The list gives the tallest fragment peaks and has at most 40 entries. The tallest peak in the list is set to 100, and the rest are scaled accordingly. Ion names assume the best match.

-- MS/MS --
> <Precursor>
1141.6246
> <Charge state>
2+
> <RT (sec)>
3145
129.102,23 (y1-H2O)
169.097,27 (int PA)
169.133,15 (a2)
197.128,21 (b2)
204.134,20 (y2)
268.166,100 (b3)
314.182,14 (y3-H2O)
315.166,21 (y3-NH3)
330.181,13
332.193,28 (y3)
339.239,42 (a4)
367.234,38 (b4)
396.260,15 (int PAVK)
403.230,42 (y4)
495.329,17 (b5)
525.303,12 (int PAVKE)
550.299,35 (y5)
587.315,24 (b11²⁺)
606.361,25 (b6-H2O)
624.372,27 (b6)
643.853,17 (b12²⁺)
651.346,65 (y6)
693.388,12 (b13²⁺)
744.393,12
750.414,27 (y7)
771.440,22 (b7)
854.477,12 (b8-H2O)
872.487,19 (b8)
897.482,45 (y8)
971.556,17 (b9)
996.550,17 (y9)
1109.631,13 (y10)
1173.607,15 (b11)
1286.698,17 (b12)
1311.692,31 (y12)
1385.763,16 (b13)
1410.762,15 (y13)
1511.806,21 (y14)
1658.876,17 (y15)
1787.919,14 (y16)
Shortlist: {"VPAVKEFTVSDLVFVTFAQGK": "99%"}
Elemental formula: C108H168N24O30
Monoisotopic mass: 2281.2358 Da
Share of listed intensity explained: 97%
Bonds covered: 17 of 20

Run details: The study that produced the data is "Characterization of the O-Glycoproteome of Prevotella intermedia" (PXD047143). The biological source of the sample is Prevotella intermedia ATCC 25611 = DSM 20706. Enzyme: trypsin. The peptides were measured on Orbitrap Fusion Lumos.